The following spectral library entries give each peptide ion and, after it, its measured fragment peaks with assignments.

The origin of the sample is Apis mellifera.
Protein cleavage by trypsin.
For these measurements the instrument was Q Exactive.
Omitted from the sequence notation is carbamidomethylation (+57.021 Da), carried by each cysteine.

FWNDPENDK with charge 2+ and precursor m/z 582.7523
110.071; 6 | 120.081; 25 Imm-F | 129.066; 3 | 129.102; 17 y1-H2O | 130.086; 5 y1-NH3 |
132.081; 7 | 136.076; 9 | 140.070; 6 | 143.118; 5 | 147.092; 4 |
147.113; 9 y1 | 155.082; 7 | 158.094; 8 | 159.092; 72 Imm-W | 159.113; 3 |
167.081; 4 | 170.060; 5 | 173.092; 5 | 175.087; 25 | 175.119; 36 |
183.113; 5 | 185.092; 4 | 187.087; 15 | 195.076; 4 | 199.180; 13 |
201.123; 6 | 203.102; 5 | 213.086; 7 | 226.119; 14 | 227.102; 6 |
227.175; 4 | 228.134; 7 | 230.113; 4 | 240.097; 8 | 244.128; 4 y2-H2O |
244.166; 4 | 255.148; 4 | 258.108; 6 | 259.123; 7 | 260.107; 6 |
272.175; 6 | 282.146; 2 | 282.181; 4 | 286.150; 6 | 303.177; 4 |
305.160; 2 | 306.161; 18 a2 | 334.156; 5 b2 | 341.145; 5 internal-PEN | 353.181; 5 |
354.166; 2 | 359.155; 2 y6++ | 362.138; 3 | 376.184; 9 y3 | 377.199; 3 |
381.154; 5 | 383.166; 2 | 399.172; 7 | 400.190; 2 | 417.223; 10 |
423.197; 9 | 456.172; 7 internal-NDPE | 479.262; 8 | 529.233; 2 | 546.260; 12 |
553.273; 17 | 565.261; 9 | 573.795; 6 | 585.255; 3 y5-NH3 | 594.291; 7 |
602.276; 42 y5 | 616.276; 3 | 633.294; 100 | 636.311; 17 | 663.324; 6 |
664.304; 8 | 681.330; 20 | 691.340; 23 | 694.312; 3 | 717.310; 2 y6 |
729.358; 5 | 746.378; 50 | 749.395; 9 | 754.369; 3 | 777.378; 2 |
788.460; 6 | 794.419; 19 | 818.396; 2 | 823.355; 3 | 825.430; 7 |
831.346; 10 y7 | 836.387; 2 | 877.454; 2 | 880.369; 2 | 907.497; 23 |
917.489; 2 | 920.377; 2 | 932.454; 23 | 937.404; 12 | 938.374; 2
Probability correct: 98%

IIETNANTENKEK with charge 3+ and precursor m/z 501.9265
110.072; 9 | 115.087; 2 | 129.066; 2 | 129.103; 100 y1-H2O | 130.087; 20 y1-NH3 |
140.071; 4 | 147.113; 26 y1 | 155.082; 2 | 171.077; 3 | 175.119; 10 |
183.113; 3 | 185.092; 4 | 195.077; 3 | 195.113; 4 | 199.181; 29 a2 |
200.139; 6 | 200.310; 6 | 203.103; 3 | 213.087; 5 | 213.124; 2 |
215.139; 7 | 216.098; 5 | 222.124; 10 | 223.108; 2 | 223.167; 2 |
226.119; 7 | 226.156; 2 | 227.176; 6 b2 | 228.135; 2 | 231.097; 4 |
240.134; 32 | 242.186; 2 | 243.132; 9 | 244.094; 2 | 244.129; 3 |
244.165; 4 | 257.161; 4 | 257.198; 3 | 258.145; 18 y2-H2O | 274.188; 2 |
275.172; 3 | 275.208; 17 | 276.156; 8 y2 | 283.104; 4 | 286.138; 3 |
292.028; 2 | 309.120; 4 | 315.178; 3 | 327.130; 7 internal-ETN-H2O | 345.141; 3 internal-ETN |
351.165; 6 | 353.219; 3 | 368.194; 2 | 369.175; 9 | 386.203; 3 |
387.189; 4 | 388.255; 4 | 390.237; 3 | 404.251; 2 y3 | 437.270; 2 |
445.729; 3 | 454.264; 4 | 471.255; 3 | 473.243; 2 | 474.227; 4 |
482.263; 6 | 484.215; 3 | 492.281; 5 | 492.791; 11 | 500.275; 3 y4-H2O |
517.300; 5 | 574.779; 2 y10++ | 597.294; 3 | 615.304; 3 | 616.381; 14 |
622.293; 3 | 629.325; 3 y5-H2O | 630.309; 4 y5-NH3 | 647.333; 6 y5 | 672.332; 9 |
710.375; 4 | 713.426; 2 | 726.415; 3 | 727.416; 9 | 728.408; 4 |
744.445; 5 | 745.443; 22 | 748.386; 12 y6 | 762.352; 14 | 771.395; 11 |
845.403; 12 y7-NH3 | 862.422; 16 y7 | 890.440; 3 | 916.442; 3 y8-NH3 | 933.469; 12 y8 |
938.562; 2 | 965.524; 3 | 1035.595; 10 | 1047.507; 8 y9 | 1148.564; 6 y10
Probability correct: 99%